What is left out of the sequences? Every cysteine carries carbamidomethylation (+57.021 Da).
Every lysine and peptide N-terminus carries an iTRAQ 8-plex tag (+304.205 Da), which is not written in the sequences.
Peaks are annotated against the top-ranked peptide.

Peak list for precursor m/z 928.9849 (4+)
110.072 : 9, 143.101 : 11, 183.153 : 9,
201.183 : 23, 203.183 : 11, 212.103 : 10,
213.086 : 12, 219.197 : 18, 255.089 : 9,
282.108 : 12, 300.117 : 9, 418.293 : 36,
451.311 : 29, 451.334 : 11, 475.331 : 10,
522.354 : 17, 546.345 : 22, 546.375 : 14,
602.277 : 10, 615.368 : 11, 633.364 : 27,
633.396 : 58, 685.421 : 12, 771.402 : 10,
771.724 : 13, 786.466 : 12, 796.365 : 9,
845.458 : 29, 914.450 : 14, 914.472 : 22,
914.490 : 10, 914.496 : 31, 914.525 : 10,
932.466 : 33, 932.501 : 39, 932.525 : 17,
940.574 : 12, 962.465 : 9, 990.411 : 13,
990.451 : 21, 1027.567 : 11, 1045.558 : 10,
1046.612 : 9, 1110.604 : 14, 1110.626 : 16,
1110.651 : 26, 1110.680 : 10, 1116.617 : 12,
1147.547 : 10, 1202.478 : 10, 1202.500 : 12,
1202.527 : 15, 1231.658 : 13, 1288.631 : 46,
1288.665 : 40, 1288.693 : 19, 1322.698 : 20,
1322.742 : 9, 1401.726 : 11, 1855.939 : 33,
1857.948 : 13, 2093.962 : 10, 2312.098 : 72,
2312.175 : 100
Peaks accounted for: y18+ (2312.175) | b4+ (633.396) | b11+ (1288.665) | b7+ (932.501) | b1+ (418.293) | b16+ (1855.939) | b6+ (845.458) | y1+ (451.311) | y7+ (1110.651) | b3+ (546.345) | y2+ (522.354) | y14+ (1857.948) | b10+ (1231.658) | y4+ (786.466) | internal SPD-H2O (282.108) | internal PD (213.086) | y3+ (685.421) | b9+ (1116.617) | b4-H2O+ (615.368) | b8-H2O+ (1027.567) | b12+ (1401.726) | internal PLEDF (602.277) | b7-H2O+ (914.490) | internal PN (212.103) | y18+++ (771.402) | internal SPD (300.117) | y9+ (1322.742) | Imm-H (110.072)
Matches:
* LGASPDSIAN(deam)GIPLEDFGHGHPDPNLTYAK (98%)
Modified residues: deamidation on N10
Intensity explained: 50%
Observed mass: 3711.910 Da
Residues whose order the peaks leave open: G2-A3, P5-D6, I8-A9, P13-D16, F17-H21, P22-D23, P24-L26

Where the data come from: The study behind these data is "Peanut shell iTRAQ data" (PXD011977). Species: Arachis hypogaea. Experimental condition: run type: fraction series; material: shell; extract: high-pH reversed-phase peptide fraction; itraq channels: mixed treatment conditions. Protease: trypsin. The instrument in this experiment was TripleTOF 5600.